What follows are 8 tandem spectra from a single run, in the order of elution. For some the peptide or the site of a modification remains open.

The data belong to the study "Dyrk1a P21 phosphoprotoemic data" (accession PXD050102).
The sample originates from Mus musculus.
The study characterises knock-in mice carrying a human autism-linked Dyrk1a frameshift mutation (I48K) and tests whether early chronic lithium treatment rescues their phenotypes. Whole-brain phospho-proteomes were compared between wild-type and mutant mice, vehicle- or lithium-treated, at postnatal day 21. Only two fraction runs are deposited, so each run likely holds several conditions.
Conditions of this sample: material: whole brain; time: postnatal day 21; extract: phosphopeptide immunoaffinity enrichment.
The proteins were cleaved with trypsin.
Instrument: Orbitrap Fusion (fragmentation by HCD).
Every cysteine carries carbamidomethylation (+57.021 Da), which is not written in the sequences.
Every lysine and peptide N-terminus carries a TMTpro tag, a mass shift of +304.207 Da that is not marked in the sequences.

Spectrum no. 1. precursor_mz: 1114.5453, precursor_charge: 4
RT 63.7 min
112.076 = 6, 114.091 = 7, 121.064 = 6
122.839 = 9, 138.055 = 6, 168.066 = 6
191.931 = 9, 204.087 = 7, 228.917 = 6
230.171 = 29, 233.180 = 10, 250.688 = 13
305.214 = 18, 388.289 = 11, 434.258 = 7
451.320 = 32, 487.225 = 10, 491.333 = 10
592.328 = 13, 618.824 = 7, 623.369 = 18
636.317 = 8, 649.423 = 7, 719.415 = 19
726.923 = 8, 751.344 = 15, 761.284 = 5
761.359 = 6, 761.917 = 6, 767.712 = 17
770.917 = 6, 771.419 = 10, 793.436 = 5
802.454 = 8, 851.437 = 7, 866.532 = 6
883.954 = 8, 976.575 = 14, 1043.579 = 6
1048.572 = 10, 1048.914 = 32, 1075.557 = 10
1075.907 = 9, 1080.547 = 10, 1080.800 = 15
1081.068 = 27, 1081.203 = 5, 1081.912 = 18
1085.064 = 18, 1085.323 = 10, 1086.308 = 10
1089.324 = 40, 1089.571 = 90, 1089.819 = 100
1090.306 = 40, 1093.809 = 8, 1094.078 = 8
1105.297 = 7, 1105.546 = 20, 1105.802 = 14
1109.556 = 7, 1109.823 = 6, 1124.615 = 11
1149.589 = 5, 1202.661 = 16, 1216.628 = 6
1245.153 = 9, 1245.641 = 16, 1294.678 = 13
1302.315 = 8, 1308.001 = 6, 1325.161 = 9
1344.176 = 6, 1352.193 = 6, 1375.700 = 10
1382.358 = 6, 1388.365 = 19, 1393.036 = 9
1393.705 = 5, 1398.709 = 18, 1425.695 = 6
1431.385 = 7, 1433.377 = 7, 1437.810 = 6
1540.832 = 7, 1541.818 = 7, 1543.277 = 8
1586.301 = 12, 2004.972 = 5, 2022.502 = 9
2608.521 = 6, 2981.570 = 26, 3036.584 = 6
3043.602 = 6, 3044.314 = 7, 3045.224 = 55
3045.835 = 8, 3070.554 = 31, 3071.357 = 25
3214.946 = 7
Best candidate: no peptide assigned
Observed mass: 4454.152 Da

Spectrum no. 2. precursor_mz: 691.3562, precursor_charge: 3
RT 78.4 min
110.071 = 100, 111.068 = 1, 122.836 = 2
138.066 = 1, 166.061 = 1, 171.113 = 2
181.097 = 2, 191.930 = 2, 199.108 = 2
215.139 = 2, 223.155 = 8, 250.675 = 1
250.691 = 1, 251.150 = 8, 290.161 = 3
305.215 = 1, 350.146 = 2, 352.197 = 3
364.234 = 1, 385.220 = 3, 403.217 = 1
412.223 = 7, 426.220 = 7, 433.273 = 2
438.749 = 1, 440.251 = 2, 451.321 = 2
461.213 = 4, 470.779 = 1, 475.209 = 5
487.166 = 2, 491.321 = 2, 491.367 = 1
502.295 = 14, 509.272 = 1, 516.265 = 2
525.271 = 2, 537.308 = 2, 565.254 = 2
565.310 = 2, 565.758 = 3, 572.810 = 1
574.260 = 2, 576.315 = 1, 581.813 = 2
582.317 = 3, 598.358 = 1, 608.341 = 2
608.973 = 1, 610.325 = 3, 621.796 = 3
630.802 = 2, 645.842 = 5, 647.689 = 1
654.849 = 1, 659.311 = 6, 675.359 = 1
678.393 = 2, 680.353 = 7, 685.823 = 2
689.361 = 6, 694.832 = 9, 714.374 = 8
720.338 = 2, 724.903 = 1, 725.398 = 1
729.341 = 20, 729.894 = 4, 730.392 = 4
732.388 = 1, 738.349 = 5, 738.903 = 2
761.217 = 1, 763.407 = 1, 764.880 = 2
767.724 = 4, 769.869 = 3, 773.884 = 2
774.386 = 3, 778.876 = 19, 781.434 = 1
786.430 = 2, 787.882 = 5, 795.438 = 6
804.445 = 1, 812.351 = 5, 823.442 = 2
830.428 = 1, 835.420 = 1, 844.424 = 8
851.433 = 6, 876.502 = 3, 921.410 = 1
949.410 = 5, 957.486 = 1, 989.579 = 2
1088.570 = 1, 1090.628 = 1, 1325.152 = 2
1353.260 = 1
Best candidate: unidentified
Observed mass: 2071.047 Da

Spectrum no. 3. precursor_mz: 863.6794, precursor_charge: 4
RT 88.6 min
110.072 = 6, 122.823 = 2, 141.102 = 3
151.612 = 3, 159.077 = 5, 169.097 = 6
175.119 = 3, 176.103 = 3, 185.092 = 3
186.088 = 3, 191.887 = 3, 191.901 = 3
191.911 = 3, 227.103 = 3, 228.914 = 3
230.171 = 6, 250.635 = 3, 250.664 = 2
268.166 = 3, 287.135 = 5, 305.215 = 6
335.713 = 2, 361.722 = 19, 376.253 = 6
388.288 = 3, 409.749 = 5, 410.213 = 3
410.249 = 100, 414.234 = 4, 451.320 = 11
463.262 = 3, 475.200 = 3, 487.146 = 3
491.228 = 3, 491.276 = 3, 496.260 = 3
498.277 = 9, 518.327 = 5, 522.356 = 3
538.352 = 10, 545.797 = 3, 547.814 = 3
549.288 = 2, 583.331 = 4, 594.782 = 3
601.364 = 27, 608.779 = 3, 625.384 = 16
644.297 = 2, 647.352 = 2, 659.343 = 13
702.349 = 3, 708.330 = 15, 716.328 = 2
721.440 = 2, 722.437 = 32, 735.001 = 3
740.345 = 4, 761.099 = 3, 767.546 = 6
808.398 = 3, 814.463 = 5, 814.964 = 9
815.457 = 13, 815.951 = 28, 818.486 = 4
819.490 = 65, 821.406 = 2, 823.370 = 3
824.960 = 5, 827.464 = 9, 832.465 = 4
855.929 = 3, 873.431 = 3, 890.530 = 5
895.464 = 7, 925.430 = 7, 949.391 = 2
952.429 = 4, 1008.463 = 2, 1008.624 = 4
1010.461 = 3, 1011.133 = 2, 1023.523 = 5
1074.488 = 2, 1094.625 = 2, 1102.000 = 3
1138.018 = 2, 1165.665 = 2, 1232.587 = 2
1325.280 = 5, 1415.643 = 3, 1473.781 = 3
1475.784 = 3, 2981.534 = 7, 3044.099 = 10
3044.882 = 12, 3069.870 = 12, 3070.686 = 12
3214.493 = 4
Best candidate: APWPAAPVTRCADT(ph)ARPLPGS(ph)RLQGWR (very weak); APWPAAPVT(ph)RCADTARPLPGS(ph)RLQGWR (very weak)
Positional isomers that this scan does not fully resolve.
Observed mass: 3450.688 Da
Assignments for the leading candidate: [(175.12, "y1"), (305.22, "whole tag"), (376.25, "b1"), (815.46, "y6"), (827.46, "b5"), (1094.63, "b8"), (1232.59, "y10-NH3")]

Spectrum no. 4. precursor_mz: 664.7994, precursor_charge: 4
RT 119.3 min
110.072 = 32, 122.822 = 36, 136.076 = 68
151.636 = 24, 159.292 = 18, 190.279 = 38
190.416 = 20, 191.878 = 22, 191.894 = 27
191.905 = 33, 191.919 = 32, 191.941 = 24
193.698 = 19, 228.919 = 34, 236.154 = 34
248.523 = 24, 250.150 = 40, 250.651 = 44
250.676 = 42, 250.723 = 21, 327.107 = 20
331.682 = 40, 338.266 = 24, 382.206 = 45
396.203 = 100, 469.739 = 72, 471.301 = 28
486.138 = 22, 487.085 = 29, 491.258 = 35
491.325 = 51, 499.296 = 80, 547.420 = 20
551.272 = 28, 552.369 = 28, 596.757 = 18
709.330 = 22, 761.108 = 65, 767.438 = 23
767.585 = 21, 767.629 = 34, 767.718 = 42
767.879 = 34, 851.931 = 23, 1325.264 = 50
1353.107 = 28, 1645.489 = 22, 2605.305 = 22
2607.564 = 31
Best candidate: no confident match
Observed mass: 2655.168 Da

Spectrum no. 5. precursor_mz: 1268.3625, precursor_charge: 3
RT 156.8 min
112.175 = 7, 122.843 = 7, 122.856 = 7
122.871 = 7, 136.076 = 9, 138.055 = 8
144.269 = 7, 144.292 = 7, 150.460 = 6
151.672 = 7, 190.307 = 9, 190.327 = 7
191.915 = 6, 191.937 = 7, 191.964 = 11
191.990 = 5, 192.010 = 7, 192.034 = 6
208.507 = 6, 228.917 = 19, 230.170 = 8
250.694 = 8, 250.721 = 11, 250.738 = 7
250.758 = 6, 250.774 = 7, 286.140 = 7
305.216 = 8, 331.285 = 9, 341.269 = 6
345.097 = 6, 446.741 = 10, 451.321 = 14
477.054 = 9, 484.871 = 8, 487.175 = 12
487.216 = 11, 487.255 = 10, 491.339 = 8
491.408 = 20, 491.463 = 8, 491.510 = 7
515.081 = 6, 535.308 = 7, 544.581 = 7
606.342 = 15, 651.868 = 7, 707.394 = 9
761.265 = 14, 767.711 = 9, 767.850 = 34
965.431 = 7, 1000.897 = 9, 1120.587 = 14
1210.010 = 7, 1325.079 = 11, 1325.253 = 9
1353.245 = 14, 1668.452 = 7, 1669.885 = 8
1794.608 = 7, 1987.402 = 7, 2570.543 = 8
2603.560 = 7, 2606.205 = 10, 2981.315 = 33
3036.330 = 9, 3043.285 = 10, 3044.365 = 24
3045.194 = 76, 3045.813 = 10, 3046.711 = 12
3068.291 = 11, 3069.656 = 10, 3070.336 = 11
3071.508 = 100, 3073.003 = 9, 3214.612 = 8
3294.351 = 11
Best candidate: no confident match
Observed mass: 3802.066 Da

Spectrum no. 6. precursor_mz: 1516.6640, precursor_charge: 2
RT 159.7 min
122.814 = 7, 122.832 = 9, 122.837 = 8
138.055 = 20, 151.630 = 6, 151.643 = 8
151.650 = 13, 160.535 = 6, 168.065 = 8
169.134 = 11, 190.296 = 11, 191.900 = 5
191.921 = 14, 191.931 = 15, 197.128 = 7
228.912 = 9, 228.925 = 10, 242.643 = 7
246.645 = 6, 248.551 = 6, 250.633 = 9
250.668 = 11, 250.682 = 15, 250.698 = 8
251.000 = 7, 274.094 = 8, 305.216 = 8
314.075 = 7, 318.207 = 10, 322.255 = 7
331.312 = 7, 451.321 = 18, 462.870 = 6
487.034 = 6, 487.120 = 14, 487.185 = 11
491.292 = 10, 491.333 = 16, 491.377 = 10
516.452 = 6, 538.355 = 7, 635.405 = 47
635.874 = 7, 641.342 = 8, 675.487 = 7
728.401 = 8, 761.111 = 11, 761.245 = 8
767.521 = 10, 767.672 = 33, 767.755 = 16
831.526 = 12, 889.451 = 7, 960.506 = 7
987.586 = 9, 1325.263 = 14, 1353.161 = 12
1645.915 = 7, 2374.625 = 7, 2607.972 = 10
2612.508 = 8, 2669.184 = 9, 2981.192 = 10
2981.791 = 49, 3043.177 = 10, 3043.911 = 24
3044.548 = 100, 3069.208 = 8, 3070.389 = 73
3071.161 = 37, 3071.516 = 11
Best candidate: unknown
Observed mass: 3031.313 Da

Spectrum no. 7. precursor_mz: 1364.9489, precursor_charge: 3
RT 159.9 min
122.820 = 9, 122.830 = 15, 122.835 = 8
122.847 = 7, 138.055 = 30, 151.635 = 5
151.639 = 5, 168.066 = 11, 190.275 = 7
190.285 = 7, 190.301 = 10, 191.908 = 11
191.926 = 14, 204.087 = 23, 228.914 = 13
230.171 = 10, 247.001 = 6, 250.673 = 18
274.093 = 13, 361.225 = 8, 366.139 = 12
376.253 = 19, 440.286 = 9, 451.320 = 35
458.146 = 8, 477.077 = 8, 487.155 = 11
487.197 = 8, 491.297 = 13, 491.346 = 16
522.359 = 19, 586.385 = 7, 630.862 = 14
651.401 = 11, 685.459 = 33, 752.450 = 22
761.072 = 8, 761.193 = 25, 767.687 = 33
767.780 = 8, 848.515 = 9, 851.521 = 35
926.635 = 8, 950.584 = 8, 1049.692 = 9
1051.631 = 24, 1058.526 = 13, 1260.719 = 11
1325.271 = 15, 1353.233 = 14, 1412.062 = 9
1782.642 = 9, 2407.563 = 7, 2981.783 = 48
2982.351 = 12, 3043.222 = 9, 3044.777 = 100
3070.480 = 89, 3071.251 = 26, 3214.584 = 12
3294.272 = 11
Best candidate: GENS(ph)EEDEDTEYFDAM(ox)EDSTSFITVVTEAK (weak); GENSEEDEDTEY(ph)FDAM(ox)EDSTSFITVVTEAK (very weak); GENSEEDEDT(ph)EYFDAM(ox)EDSTSFITVVTEAK (very weak); GENSEEDEDTEYFDAM(ox)EDS(ph)TSFITVVTEAK (very weak)
Positional isomers that this scan does not fully resolve.
Observed mass: 4091.825 Da
Assignments for the leading candidate: [(451.32, "y1"), (522.36, "y2"), (651.40, "y3"), (752.45, "y4"), (851.52, "y5"), (950.58, "y6"), (1051.63, "y7"), (1782.64, "b12")]

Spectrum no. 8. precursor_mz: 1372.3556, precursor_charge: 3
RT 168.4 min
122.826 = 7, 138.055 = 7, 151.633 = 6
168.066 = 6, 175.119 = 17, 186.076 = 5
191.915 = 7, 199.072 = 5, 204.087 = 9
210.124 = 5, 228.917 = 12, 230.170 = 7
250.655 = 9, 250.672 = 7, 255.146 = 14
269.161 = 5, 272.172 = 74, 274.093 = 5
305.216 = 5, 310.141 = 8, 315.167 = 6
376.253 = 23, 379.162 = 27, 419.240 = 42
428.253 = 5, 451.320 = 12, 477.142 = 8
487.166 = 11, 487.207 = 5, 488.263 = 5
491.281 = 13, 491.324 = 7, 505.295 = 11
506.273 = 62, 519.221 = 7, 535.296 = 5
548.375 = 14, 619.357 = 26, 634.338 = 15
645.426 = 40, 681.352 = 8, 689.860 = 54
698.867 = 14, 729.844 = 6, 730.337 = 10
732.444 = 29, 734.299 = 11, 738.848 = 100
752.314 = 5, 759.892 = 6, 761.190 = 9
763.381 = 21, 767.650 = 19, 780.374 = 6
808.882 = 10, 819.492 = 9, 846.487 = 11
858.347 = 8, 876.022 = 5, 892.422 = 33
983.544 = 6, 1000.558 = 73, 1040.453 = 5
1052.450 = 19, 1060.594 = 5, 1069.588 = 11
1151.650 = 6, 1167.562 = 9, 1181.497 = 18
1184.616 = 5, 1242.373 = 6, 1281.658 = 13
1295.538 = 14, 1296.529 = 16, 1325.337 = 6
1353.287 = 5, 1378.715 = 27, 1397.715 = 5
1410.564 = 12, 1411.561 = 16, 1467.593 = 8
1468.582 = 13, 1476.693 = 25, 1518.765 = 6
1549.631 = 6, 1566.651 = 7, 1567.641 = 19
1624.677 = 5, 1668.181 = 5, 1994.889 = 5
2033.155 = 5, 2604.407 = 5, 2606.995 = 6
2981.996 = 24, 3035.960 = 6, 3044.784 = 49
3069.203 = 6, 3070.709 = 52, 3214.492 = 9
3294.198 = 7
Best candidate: no reliable match
Observed mass: 4114.045 Da